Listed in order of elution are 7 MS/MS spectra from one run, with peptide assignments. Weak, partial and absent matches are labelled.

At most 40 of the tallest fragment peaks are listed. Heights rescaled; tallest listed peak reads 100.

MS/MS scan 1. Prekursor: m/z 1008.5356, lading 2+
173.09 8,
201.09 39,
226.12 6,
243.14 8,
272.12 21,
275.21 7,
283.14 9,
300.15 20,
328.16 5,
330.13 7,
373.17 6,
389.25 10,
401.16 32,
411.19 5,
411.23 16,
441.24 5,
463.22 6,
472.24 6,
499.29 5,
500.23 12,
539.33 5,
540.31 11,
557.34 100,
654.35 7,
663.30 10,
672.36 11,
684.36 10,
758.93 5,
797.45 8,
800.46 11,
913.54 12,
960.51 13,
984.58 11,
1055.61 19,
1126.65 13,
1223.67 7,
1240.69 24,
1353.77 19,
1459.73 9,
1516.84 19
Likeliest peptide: AEAEVYLNAAALKDPANKK, near certain, 99%
Formula: C89H146N24O29
Error: -6.0 ppm
Intensity explained: 89%
Protein: ATP-dependent zinc metalloprotease FtsH (ftsH, A5FGN4)
Marked peaks:
275.21: y2
389.25: y3
557.34: y5
672.36: y6
800.46: y7
913.54: y8
984.58: y9
1055.61: y10
1126.65: y11
1240.69: y12
1353.77: y13
1516.84: y14
758.93: y14 2+
201.09: b2
272.12: b3
401.16: b4
500.23: b5
663.30: b6
1459.73: b14
540.31: y5-NH3
654.35: y6-H2O
1223.67: y12-NH3
173.09: a2
373.17: a4
472.24: a5
243.14: int NK
283.14: int PAN
300.15: int AEV
328.16: int NAAA
330.13: int EAE
411.23: int PANK
463.22: int AEVY

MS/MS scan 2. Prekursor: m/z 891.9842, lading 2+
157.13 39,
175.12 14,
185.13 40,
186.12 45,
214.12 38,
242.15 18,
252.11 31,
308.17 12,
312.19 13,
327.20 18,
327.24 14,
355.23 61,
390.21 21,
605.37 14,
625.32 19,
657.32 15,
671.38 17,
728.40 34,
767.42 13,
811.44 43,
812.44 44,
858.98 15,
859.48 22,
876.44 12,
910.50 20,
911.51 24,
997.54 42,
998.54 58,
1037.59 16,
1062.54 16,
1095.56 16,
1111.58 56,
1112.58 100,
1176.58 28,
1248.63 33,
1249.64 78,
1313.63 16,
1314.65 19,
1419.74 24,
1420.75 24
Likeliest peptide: NVIAANYSGGSIVVYKK, toss-up, 60%; alternatively another sequence or form, toss-up, 40%
Marked peaks:
1037.59: y10
214.12: b2
327.20: b3
186.12: a2
Probable second peptide in the scan: AIIGIHNSVM[Oxidation]GPALGGTR (2+, m/z 890.47): y1 175.12, b2 185.13, b4 355.23, y4 390.21, b6 605.37, y7 671.38, y8 728.40

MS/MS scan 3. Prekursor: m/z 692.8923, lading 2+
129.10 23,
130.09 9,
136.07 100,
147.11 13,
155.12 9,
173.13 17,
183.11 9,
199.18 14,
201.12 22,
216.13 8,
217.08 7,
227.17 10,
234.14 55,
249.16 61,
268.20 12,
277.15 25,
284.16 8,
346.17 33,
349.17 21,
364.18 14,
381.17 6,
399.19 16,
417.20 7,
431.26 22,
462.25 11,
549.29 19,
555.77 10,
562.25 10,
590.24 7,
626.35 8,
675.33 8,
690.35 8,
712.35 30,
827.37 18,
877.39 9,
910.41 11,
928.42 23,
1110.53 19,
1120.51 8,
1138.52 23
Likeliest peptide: LIINIQPAM[Oxidation]DIK, very likely, 90%
Formula: C62H109N15O18S
Error: -6.9 ppm
Intensity explained: 11%
Protein: Glucose-6-phosphate 1-dehydrogenase (zwf, A5FAH4)
Marked peaks:
147.11: y1
690.35: y6
227.17: b2
129.10: y1-H2O
130.09: y1-NH3
626.35: y6-CH4SO
199.18: a2

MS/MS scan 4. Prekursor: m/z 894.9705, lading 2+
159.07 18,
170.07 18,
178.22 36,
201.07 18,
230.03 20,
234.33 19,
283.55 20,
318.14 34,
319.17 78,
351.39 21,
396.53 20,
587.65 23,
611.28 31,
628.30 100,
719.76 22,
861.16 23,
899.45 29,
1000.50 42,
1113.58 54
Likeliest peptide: STFLNLLTGTIPPDSGR, very likely, 90%
Formula: C79H129N21O26
Error: -8.6 ppm
Intensity explained: 62%
Protein: ABC transporter related (Fjoh_4996, A5F9X7)
Marked peaks:
319.17: y3
628.30: y6
899.45: y9
1000.50: y10
1113.58: y11
611.28: y6-NH3
318.14: b3-H2O
159.07: int TG

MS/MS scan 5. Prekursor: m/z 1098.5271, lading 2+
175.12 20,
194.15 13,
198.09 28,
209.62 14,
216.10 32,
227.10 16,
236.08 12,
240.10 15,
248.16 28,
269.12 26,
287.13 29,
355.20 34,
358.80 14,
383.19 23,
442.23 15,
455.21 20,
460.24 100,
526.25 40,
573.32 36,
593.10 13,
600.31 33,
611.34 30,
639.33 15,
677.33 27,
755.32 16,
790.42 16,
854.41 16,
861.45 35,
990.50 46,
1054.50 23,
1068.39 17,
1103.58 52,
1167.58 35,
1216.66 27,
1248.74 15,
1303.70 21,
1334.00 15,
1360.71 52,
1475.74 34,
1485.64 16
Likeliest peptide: QSAIEQDGSIIEALSNAM[Oxidation]FR, very likely, 90%
Formula: C92H150N26O34S
Error: -6.0 ppm
Intensity explained: 54%
Protein: Translation initiation factor IF-1 (infA, A5FN00)
Marked peaks:
175.12: y1
854.41: y7
1054.50: y9
1167.58: y10
216.10: b2
287.13: b3
677.33: y6-CH4SO
790.42: y7-CH4SO
861.45: y8-CH4SO
990.50: y9-CH4SO
1103.58: y10-CH4SO
1216.66: y11-CH4SO
1303.70: y12-CH4SO
1360.71: y13-CH4SO
1475.74: y14-CH4SO
198.09: b2-H2O
269.12: b3-H2O
383.19: b4-NH3
755.32: b7-NH3
442.23: int AIEQ

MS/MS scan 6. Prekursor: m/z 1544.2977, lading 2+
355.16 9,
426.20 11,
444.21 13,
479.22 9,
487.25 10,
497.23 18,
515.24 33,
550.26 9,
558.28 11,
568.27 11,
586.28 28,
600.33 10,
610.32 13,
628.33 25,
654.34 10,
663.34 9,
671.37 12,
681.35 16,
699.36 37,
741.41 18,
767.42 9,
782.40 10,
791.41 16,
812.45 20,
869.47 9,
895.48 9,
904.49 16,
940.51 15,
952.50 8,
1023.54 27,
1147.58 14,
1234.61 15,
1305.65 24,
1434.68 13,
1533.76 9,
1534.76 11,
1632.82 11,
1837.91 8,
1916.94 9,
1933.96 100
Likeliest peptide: APSSTAALLQTIPGFVVEASGGEIGNNLFAR, near certain, 99%
Formula: C137H219N37O44
Error: -7.4 ppm
Intensity explained: 75%
Protein: TonB-dependent receptor (Fjoh_1260, A5FKG9)
Marked peaks:
791.41: y7
904.49: y8
1147.58: y11
1234.61: y12
1305.65: y13
1434.68: y14
1533.76: y15
1632.82: y16
1933.96: y19
444.21: b5
515.24: b6
586.28: b7
699.36: b8
812.45: b9
940.51: b10
1916.94: y19-NH3
426.20: b5-H2O
497.23: b6-H2O
568.27: b7-H2O
681.35: b8-H2O
1023.54: b11-H2O
487.25: a6
558.28: a7
671.37: a8
1534.76: y15 iso1

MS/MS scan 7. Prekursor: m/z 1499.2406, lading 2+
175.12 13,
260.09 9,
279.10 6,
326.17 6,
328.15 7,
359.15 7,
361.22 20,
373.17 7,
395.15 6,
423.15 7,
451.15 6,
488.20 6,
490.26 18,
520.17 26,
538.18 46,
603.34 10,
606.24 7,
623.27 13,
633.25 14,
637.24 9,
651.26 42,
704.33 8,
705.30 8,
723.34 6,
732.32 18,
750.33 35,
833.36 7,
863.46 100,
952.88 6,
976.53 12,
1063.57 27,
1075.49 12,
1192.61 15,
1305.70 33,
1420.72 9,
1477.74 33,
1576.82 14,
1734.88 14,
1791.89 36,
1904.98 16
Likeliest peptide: SGDYDIVITEIGGTVGDIESLPYIESVR, near certain, 99%
Formula: C132H209N31O48
Error: -6.7 ppm
Intensity explained: 87%
Protein: CTP synthase (pyrG, A5FHA4)
Marked peaks:
175.12: y1
361.22: y3
490.26: y4
603.34: y5
863.46: y7
1063.57: y9
1192.61: y10
1305.70: y11
1420.72: y12
1477.74: y13
1576.82: y14
1734.88: y16
1791.89: y17
1904.98: y18
260.09: b3
423.15: b4
538.18: b5
651.26: b6
750.33: b7
520.17: b5-H2O
633.25: b6-H2O
732.32: b7-H2O
1075.49: b10-H2O
395.15: a4
623.27: a6
279.10: int DY
373.17: int TVGD
451.15: int GDYD

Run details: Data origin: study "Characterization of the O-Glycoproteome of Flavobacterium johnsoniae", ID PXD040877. Taxonomy: Flavobacterium johnsoniae UW101. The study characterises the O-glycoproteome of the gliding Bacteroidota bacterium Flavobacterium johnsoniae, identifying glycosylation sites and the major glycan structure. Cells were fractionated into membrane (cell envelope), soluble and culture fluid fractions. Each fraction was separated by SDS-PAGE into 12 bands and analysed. The sample: strain: UW101; material: soluble fraction; extract: SDS-PAGE gel bands, trypsin digest. Peptides were produced with trypsin as the protease. The peptides were measured on Orbitrap Fusion Lumos.